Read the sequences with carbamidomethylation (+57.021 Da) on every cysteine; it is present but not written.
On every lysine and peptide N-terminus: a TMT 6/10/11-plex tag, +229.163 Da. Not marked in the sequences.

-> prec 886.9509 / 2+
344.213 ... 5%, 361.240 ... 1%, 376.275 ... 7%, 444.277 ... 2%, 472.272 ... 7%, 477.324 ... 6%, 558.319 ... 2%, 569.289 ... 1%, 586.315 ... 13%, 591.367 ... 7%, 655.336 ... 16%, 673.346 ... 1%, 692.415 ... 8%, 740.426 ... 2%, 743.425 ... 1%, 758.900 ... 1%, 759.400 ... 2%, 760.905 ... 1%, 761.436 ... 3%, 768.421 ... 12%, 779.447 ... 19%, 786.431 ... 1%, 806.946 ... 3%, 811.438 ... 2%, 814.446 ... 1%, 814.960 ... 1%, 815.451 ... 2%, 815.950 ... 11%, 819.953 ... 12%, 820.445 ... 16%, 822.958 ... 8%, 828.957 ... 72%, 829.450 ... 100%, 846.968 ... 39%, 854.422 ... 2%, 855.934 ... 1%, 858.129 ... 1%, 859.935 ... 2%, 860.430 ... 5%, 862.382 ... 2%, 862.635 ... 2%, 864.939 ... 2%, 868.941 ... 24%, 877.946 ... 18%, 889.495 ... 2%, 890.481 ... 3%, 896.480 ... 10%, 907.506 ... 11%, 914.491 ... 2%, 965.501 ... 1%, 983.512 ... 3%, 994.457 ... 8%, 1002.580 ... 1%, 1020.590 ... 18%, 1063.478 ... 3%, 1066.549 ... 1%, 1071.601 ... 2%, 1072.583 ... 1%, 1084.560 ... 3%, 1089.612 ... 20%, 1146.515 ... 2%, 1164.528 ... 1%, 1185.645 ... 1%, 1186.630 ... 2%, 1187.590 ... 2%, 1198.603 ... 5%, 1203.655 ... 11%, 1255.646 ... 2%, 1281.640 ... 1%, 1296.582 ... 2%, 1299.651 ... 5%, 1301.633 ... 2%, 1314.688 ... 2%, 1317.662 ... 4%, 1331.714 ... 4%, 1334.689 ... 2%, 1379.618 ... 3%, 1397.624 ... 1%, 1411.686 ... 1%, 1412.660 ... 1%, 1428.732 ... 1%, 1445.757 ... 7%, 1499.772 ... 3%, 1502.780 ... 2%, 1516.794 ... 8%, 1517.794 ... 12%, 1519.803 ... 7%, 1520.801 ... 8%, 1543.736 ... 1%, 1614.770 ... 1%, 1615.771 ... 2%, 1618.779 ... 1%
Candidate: NQNS(ph)LQSTNTK
Probability: 0.99
Modifications: phosphorylation on S4 | Elemental formula: C64[13C]8H124N19[15N]2O28P | Calculated monoisotopic mass: 1771.8871 Da | Precursor error: +0.1 ppm | Cleavages seen: 10 of 10 | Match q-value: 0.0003 | Protein match: Tetratricopeptide repeat protein, putative (PF3D7_0213500, O96215) | Protein positions: 222-232 | Protein's organism: Plasmodium falciparum | Residues the ladder does not order: none
Identified fragments:
mz,ion
344.213,b1
376.275,y1
444.277,a2
472.272,b2
477.324,y2
558.319,a3
569.289,b3-NH3
586.315,b3
591.367,y3
655.336,b4-H3PO4
692.415,y4
761.436,y5-H2O
768.421,b5-H3PO4
779.447,y5
877.946,parent-H2O²⁺
889.495,y6-H2O
890.481,y6-NH3
896.480,b6-H3PO4
907.506,y6
983.512,b7-H3PO4
994.457,b6
1002.580,y7-H2O
1020.590,y7
1063.478,b7-H2O
1084.560,b8-H3PO4
1089.612,y8-H3PO4
1164.528,b8-H2O
1187.590,y8
1198.603,b9-H3PO4
1203.655,y9-H3PO4
1296.582,b9
1299.651,b10-H3PO4
1301.633,y9
1331.714,y10-H3PO4
1379.618,b10-H2O
1397.624,b10
1411.686,y10-H2O
1412.660,y10-NH3

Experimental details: Origin (species): Plasmodium falciparum 3D7. Recorded for this sample: strain: 3D7 DiCre PP7-HA:loxP; material: schizonts (saponin-lysed parasite pellet); medium: RPMI 1640 with Albumax II in human erythrocytes; extract: SMOAC phosphopeptide enrichment, basic reversed-phase fractionation; tmt channels: vehicle (DMSO) vs rapamycin-induced PP7 disruption, 5 each; fraction: fraction 4. Proteins were subjected to digestion with trypsin. Instrument = Orbitrap Eclipse; fragmentation = CID.